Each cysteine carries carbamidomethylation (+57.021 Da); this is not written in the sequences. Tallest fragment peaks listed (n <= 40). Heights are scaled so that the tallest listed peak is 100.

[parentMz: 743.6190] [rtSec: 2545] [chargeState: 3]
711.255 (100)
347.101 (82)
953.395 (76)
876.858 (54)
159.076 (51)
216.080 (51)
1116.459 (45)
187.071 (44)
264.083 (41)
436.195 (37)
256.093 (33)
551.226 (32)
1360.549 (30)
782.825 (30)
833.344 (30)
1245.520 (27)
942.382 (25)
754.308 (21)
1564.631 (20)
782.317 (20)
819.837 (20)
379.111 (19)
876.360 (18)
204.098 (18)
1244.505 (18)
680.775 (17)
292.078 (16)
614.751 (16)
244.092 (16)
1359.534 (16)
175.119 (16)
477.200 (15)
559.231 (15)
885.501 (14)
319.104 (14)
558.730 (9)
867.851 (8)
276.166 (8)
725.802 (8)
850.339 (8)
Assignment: GECMSTGFDQYK[+114.0429]CDCTR, 99%
Molecular formula: C87H133N27O34S4
Calculated mass: 2227.8391 Da
Intensity explained: 64%
From protein: Prostaglandin G/H synthase 2 (Ptgs2, Q05769)
Location: 30-46
Measured neutral mass: 2227.835 Da
Order not fixed by the main ion series: G1-E2, S5-T6, G7-F8
Fragment annotation: {"a2": 159.076, "y1": 175.119, "b2": 187.071, "internal-DQ": 244.092, "internal-CM-28": 264.083, "y2": 276.166, "internal-CM": 292.078, "a3": 319.104, "b3": 347.101, "internal-CMS": 379.111, "y3": 436.195, "y6^2+": 477.200, "y4": 551.226, "y7^2+": 558.730, "y5": 711.255, "y11^2+": 782.317, "y11^2+ isotope": 782.825, "y13-17^2+": 867.851, "y13^2+": 876.360, "y6": 953.395, "y7": 1116.459, "y8": 1244.505, "y9": 1359.534}

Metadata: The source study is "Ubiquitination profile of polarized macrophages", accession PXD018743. Biological source: Mus musculus. The study profiles protein ubiquitination in mouse macrophages polarized by different stimuli. Macrophages treated with PBS (control), LPS (pro-inflammatory) or IL-4 (alternative stimulation) were subjected to ubiquitin-remnant (K-ε-GG) peptide enrichment and label-free LC-MS/MS, one run per condition. Sample details: material: macrophages; treatment: lipopolysaccharide; extract: K-ε-GG ubiquitin remnant peptide enrichment. Proteins were proteolysed with trypsin. The instrument was Q Exactive, and the fragmentation method was HCD.